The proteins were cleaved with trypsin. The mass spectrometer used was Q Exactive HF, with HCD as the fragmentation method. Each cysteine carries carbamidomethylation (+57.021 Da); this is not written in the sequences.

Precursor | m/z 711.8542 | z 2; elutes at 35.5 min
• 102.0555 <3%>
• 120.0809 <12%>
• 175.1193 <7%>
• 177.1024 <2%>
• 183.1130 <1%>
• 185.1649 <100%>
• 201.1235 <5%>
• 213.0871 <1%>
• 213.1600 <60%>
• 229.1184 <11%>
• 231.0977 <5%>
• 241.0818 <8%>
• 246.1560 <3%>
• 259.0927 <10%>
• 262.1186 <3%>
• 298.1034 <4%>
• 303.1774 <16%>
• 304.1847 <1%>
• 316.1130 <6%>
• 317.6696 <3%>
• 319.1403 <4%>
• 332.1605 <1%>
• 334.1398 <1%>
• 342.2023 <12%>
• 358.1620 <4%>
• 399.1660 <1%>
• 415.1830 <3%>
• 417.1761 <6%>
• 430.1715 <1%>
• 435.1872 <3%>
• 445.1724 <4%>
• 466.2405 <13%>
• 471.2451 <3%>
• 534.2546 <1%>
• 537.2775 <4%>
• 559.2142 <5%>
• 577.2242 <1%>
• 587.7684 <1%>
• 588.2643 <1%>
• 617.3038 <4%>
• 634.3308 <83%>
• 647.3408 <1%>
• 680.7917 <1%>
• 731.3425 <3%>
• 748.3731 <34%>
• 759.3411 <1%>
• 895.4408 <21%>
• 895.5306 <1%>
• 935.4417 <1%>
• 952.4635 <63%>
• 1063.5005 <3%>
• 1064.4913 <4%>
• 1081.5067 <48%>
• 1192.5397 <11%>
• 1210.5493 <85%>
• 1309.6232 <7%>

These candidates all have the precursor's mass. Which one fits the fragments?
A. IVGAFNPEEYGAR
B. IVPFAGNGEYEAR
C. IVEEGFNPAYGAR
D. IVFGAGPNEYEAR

C, namely IVEEGFNPAYGAR. Counting the matched b and y ions gives 7 for A, 5 for B, 16 for C and 6 for D.

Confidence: 0.99
What each peak is: 102.0555 (immonium E), 120.0809 (immonium F), 175.1193 (y1+), 185.1649 (a2+), 201.1235 (int. VE-CO), 213.1600 (b2+), 229.1184 (int. VE), 231.0977 (int. EE-CO), 241.0818 (int. EE-H2O), 246.1560 (y2+), 259.0927 (int. EE), 262.1186 (int. FN), 298.1034 (int. EEG-H2O), 303.1774 (y3+), 316.1130 (int. EEG), 317.6696 (y6++), 319.1403 (int. GFN), 332.1605 (int. PAY), 334.1398 (int. EGF), 342.2023 (b3+), 358.1620 (int. VEE), 415.1830 (int. VEEG), 466.2405 (y4+), 471.2451 (b4+), 537.2775 (y5+), 617.3038 (y6-NH3+), 634.3308 (y6+), 731.3425 (y7-NH3+), 748.3731 (y7+), 895.4408 (y8+), 935.4417 (y9-NH3+), 952.4635 (y9+), 1063.5005 (y10-H2O+), 1081.5067 (y10+), 1192.5397 (y11-H2O+), 1210.5493 (y11+), 1309.6232 (y12+)